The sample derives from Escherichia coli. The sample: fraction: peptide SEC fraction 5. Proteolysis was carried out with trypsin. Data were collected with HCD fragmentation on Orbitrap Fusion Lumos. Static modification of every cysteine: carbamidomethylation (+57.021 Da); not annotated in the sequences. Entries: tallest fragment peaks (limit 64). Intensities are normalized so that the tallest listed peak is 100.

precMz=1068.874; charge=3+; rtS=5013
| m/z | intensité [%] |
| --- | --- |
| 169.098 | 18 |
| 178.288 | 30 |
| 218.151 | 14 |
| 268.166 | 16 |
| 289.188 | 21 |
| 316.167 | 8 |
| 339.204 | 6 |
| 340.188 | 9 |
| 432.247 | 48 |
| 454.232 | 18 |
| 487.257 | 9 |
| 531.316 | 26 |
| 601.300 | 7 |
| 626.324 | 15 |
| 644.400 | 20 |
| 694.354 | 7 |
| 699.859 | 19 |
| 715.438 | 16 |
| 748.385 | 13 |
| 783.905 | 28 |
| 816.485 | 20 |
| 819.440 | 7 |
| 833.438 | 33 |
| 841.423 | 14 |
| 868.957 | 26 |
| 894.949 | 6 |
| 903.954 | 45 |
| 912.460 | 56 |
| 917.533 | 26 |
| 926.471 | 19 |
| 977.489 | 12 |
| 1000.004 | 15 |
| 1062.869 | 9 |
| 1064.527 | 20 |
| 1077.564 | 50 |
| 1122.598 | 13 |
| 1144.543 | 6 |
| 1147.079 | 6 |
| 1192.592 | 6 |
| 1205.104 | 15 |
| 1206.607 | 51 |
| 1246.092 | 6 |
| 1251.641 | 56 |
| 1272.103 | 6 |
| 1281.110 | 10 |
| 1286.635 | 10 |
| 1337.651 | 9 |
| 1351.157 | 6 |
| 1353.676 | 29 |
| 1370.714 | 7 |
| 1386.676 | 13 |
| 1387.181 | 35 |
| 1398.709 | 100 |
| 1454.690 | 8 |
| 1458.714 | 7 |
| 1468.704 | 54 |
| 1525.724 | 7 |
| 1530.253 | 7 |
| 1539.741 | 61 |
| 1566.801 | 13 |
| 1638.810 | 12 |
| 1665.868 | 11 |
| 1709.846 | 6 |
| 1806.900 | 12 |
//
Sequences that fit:
* LDGASLHFAPLEFPAVADFECTTALVE[Methyl]AAK, probability 90%
Modified residues: methylation on E27
Elemental formula: C146H222N34O45S
Calculated monoisotopic mass: 3203.5849 Da
Share of listed intensity explained: 91%
Order taken from the database: L1-H7, P10-L11, A29-K30
Ions assigned: int(AP) 169.10, y2 218.15, int(PAV) 268.17, y3 289.19, int(FAP) 316.17, int(PAVA) 339.20, int(PLE) 340.19, y4 432.25, int(PAVAD) 454.23, int(PLEF) 487.26, y5 531.32, int(PAVADF) 601.30, b12^2+ 626.32, y6 644.40, b7 694.35, b13^2+ 699.86, y7 715.44, b14^2+ 748.39, b15^2+ 783.91, y8 816.49, b16^2+ 833.44, b8 841.42, b17^2+ 868.96, y17-18^2+ 894.95, y17^2+ 903.95, b9 912.46, y9 917.53, b18^2+ 926.47, y18^2+ 977.49, b19^2+ 1000.00, precursor-18^3+ 1062.87, b20^2+ 1064.53, y10 1077.56, b11 1122.60, b21^2+ 1144.54, y21^2+ 1147.08, y11 1206.61, b12 1251.64, b24-18^2+ 1272.10, b24^2+ 1281.11, b25^2+ 1337.65, y12 1353.68, a13 1370.71, b26^2+ 1387.18, b13 1398.71, b27^2+ 1458.71, y13 1468.70, y14 1539.74, b15 1566.80, y15 1638.81, b16 1665.87, y16 1709.85, y17 1806.90